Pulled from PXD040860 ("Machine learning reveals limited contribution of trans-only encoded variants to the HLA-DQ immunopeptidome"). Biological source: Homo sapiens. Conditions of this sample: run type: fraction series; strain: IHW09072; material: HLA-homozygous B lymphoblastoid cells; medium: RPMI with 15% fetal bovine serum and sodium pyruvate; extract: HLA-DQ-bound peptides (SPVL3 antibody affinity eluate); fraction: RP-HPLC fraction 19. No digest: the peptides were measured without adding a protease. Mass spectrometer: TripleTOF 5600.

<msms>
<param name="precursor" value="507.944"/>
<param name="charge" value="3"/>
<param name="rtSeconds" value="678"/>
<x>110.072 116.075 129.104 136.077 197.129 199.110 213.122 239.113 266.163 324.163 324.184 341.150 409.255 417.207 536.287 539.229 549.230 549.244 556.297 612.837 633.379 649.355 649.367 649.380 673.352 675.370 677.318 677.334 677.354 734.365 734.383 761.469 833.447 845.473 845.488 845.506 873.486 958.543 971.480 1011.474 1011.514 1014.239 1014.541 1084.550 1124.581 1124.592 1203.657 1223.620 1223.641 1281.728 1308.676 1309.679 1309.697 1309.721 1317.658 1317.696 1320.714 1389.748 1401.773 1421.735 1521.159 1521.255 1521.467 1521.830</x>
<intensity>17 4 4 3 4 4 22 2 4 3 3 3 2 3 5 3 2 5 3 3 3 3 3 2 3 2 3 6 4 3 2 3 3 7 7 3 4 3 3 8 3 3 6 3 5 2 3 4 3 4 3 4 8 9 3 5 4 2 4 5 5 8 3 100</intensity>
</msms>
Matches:
#1 [Gln->pyro-Glu]-QSAAAHKPVISVHPP | confident, 99%
Mods: cyclisation to pyroglutamate on the N-terminus; Molecular formula: C69H108N20O19; Calculated monoisotopic mass: 1520.8100 Da; Explained intensity: 53%; Backbone bonds with an ion: 7 of 14; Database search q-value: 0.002; Organism: Homo sapiens; Neutral mass: 1520.810 Da; Residues the ladder does not order: Q1-A4, A5-H6, P8-V9, S11-H13
Fragment ions: 116.075 -> y1 | 213.122 -> y2 | 536.287 -> y5 | 649.367 -> y6 | 845.488 -> y8 | 341.150 -> b4 | 549.244 -> b6 | 677.334 -> b7 | 873.486 -> b9 | 1309.697 -> b13 | 1389.748 -> b14-NH3 | 845.473 -> a9 | 1521.830 -> p | 324.163 -> int SVH | 633.379 -> int PVISVH | 110.072 -> immonium H